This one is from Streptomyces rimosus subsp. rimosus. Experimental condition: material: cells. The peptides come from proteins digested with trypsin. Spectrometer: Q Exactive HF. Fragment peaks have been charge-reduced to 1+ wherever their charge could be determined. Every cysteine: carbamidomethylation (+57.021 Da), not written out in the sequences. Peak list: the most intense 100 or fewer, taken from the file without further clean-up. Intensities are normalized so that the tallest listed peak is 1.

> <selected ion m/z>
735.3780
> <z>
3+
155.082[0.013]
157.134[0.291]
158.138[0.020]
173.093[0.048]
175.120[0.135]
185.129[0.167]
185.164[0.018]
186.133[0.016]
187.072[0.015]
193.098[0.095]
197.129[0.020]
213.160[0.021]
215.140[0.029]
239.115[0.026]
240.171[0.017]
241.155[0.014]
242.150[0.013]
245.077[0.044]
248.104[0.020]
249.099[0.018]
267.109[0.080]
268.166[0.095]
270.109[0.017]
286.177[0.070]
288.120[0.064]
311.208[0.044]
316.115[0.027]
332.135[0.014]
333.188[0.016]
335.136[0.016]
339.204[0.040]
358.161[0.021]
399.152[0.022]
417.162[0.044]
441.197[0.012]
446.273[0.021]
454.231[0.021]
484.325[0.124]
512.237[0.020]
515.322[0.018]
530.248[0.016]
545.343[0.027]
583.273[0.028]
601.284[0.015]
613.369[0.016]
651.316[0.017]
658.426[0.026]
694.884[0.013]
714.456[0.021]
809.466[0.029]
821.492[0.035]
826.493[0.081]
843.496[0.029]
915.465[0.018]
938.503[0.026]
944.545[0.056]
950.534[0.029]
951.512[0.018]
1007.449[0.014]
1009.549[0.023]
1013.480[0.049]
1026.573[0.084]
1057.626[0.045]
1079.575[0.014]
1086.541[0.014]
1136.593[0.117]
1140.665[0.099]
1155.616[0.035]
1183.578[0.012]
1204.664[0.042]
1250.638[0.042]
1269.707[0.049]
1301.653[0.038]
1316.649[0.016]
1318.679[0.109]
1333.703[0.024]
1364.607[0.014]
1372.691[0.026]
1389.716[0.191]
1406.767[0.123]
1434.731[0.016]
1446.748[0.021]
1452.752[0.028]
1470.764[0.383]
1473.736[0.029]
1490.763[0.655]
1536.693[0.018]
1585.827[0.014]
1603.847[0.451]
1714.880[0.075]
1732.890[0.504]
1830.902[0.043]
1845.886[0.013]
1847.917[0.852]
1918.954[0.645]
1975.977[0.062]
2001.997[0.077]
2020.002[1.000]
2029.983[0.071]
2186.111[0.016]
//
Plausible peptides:
* ALTADEITAYEAEGREPIVR (very strong)
Molecular formula: C95H154N26O34 | Precursor mass error: +0.0 ppm | Intensity explained: 76% | Cleavages seen: 14 of 19 | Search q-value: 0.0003 | From protein: Glutamate--tRNA ligase (gltX, A0ABY3YZH6) | Precursor neutral mass: 2203.112 Da | Stretches of unproven order: A1-L2, A12-E13, G14-R15, P17-V19
What each peak is: 155.082 -> internal TA-H2O; 157.134 -> a2; 158.138 -> a2 isotope; 173.093 -> internal TA; 175.120 -> y1; 185.129 -> b2; 185.164 -> internal IV-CO; 186.133 -> b2 isotope; 187.072 -> internal AD; 197.129 -> internal LT-H2O; 213.160 -> internal IV; 215.140 -> internal LT; 245.077 -> internal DE; 268.166 -> b3-H2O; 270.109 -> internal TAD-H2O; 286.177 -> b3; 288.120 -> internal TAD; 316.115 -> internal ADE; 339.204 -> b4-H2O; 358.161 -> internal DEI; 417.162 -> internal TADE; 454.231 -> b5-H2O; 484.325 -> y4; 583.273 -> b6-H2O; 601.284 -> b6; 613.369 -> y5; 809.466 -> y7-NH3; 826.493 -> y7; 915.465 -> y16-H2O++; 938.503 -> y8-NH3; 1009.549 -> y9-NH3; 1026.573 -> y9; 1155.616 -> y10; 1301.653 -> y11-NH3; 1318.679 -> y11; 1372.691 -> y12-NH3; 1389.716 -> y12; 1473.736 -> y13-NH3; 1490.763 -> y13; 1585.827 -> y14-H2O; 1603.847 -> y14; 1714.880 -> y15-H2O; 1732.890 -> y15; 1830.902 -> y16-NH3; 1847.917 -> y16; 1918.954 -> y17; 2001.997 -> y18-H2O; 2020.002 -> y18